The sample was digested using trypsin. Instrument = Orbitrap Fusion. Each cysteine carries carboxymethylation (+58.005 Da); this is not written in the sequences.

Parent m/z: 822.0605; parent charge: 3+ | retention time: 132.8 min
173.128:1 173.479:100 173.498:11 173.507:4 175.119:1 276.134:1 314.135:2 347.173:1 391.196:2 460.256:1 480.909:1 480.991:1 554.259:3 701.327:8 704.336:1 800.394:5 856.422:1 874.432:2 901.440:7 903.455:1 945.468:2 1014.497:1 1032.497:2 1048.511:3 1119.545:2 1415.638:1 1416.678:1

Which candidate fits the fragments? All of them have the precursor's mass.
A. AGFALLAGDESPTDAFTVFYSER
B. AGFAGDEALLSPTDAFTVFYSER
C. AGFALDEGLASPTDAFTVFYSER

Answer: C

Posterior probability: 0.99
What each peak is:
175.12	y1
276.13	b3
314.14	PTD internal
347.17	b4
391.20	y3
460.26	b5
554.26	y4
701.33	y5
704.34	b7
800.39	y6
856.42	b9-H2O
874.43	b9
901.44	y7
945.47	b10
1014.50	b11-H2O
1032.50	b11
1048.51	y8
1119.55	y9
1415.64	y12-NH3
1416.68	b15